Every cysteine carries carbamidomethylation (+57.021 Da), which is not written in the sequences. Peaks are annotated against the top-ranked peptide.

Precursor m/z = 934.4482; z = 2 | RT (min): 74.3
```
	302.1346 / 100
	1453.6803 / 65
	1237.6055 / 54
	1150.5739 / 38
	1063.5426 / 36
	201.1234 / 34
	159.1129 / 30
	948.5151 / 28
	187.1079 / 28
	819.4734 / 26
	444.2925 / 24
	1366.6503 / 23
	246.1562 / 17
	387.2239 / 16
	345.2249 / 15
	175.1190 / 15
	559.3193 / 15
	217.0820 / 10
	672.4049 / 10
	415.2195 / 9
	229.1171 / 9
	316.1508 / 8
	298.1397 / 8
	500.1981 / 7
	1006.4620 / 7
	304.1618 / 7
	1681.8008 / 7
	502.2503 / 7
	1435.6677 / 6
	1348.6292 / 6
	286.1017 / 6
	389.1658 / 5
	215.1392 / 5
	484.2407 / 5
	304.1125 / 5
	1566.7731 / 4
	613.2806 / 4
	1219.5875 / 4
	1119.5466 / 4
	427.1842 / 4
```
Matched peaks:
| m/z | ion |
|---|---|
| 175.1190 | y1 +R |
| 246.1562 | y2 +A |
| 345.2249 | y3 +V |
| 444.2925 | y4 +V |
| 559.3193 | y5 +D |
| 672.4049 | y6 +L |
| 819.4734 | y7 +F |
| 948.5151 | y8 +E |
| 1063.5426 | y9 +N[Deamidated] |
| 1150.5739 | y10 +S |
| 1237.6055 | y11 +S |
| 1366.6503 | y12 +E |
| 1453.6803 | y13 +S |
| 1566.7731 | y14 +I |
| 1681.8008 | y15 +D |
| 187.1079 | b2 +SV |
| 302.1346 | b3 +D |
| 415.2195 | b4 +I |
| 502.2503 | b5 +S |
| 1219.5875 | y11-H2O |
| 1348.6292 | y12-H2O |
| 1435.6677 | y13-H2O |
| 484.2407 | b5-H2O |
| 613.2806 | b6-H2O |
| 159.1129 | a2 |
| 387.2239 | a4 |
| 201.1234 | int IS |
| 217.0820 | int SE |
| 229.1171 | int DI |
| 286.1017 | int SES-H2O |
| 298.1397 | int DIS-H2O |
| 304.1125 | int SES |
| 316.1508 | int DIS |
Proposed peptide: SVDISESSN[Deamidated]EFLDVVAR (firm)
Modifications: deamidation on N9 | Monoisotopic mass: 1866.8847 Da | Mass error: -1.5 ppm | Share of listed intensity explained: 94% | Protein match: Transporter, MotA/TolQ/ExbB proton channel family (MXAN_1448, Q1DCB8) | Residues: 199-215 | Protein's organism: Myxococcus xanthus | Neutral mass: 1866.882 Da | Order not fixed by the main ion series: S1-V2

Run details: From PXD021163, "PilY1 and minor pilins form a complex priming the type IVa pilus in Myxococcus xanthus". Sample organism: Myxococcus xanthus DK 1622. Conditions of this sample: strain: DK1622 derivative. Enzymatic digestion was performed using trypsin. What were the spectra measured on? Q Exactive.